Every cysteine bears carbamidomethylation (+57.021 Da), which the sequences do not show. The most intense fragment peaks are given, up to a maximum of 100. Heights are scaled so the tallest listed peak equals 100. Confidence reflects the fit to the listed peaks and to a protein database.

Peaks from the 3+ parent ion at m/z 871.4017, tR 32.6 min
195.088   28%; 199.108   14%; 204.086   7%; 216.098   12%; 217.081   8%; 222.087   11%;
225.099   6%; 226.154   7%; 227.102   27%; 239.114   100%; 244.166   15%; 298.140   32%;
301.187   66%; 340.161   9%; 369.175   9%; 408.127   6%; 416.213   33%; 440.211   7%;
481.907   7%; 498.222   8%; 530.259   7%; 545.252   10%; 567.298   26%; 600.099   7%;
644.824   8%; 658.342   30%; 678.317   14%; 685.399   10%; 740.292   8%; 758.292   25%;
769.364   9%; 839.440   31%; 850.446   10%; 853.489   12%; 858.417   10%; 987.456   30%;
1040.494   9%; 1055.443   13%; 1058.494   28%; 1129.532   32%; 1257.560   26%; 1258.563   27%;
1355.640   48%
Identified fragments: 244.17 = y2 +PK, 301.19 = y3 +G, 416.21 = y4 +N[Deamidated], 545.25 = y5 +E, 658.34 = y6 +L, 858.42 = y8 +EA, 987.46 = y9 +E, 1058.49 = y10 +A, 1129.53 = y11 +A, 1258.56 = y12 +E, 1355.64 = y13 +P, 678.32 = y13^2, 239.11 = b2 +TH, 340.16 = b3 +T, 758.29 = b7, 1257.56 = b11, 226.15 = y2-H2O, 1040.49 = y10-H2O, 740.29 = b7-H2O, 199.11 = internal EP-CO, 217.08 = internal TD, 227.10 = internal EP, 298.14 = internal PEA, 369.18 = internal PEAA
Best candidate: THTDSSEKELEPEAAEEALEN[Deamidated]GPK
Certainty: secure, 99%
Modifications: deamidation on N21; Formula: C108H170N28O47; Cleavages seen: 14 of 23; Order not shown by the fragments: T1-H2, D4-E7, K8-E11, E17-A18, P23-K24

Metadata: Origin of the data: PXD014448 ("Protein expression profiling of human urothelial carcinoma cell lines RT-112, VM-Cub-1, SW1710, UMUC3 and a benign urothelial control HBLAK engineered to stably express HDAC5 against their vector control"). The biological material was derived from Homo sapiens. The sample: strain: RT-112; material: cultured cells; genotype: empty vector control; health: urothelial carcinoma; medium: DMEM GlutaMAX with 10% fetal calf serum. Proteins were proteolysed with trypsin. Recorded with HCD fragmentation (instrument: Q Exactive).